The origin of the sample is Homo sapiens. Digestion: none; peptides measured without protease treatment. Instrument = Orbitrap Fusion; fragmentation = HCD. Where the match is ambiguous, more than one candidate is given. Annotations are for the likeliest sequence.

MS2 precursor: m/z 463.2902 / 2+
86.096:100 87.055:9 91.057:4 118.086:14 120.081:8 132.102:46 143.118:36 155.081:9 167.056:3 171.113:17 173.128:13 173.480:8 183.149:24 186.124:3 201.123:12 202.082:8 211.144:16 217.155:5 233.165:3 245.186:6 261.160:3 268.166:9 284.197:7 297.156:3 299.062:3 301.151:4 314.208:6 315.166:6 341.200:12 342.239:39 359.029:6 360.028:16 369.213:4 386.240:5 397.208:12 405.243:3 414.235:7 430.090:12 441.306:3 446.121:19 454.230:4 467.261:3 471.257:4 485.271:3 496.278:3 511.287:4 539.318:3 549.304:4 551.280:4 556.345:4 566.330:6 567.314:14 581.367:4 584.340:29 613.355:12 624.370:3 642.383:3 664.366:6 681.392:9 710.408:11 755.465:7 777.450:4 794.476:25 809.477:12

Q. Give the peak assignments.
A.
- y1 +I, 132.10
- y2 +I, 245.19
- y3 +P, 342.24
- y4 +V, 441.31
- y6 +SN, 642.38
- y7 +L, 755.47
- b2 +GI, 171.11
- b3 +L, 284.20
- b5 +SN, 485.27
- b6 +V, 584.34
- b7 +P, 681.39
- b8 +I, 794.48
- y6-H2O, 624.37
- b5-H2O, 467.26
- b6-H2O, 566.33
- b6-NH3, 567.31
- b7-NH3, 664.37
- b8-NH3, 777.45
- a2, 143.12
- a6, 556.35
- int PI-CO, 183.15
- int SN, 202.08
- int PI, 211.14
- int LSN-H2O, 297.16
- int SNV, 301.15
- int LSN, 315.17
- int LSNV, 414.24
- Imm-L/I, 86.10
- Imm-N, 87.06

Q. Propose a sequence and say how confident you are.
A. GILSNVPII (almost certain, 99%)
Another precursor seems to contribute: SLLPGLEVV (2+, m/z 463.78): y1 118.09, b2 201.12, y2 217.16, b3 314.21, b6 581.37, y6 613.36, b7 710.41, b8 809.48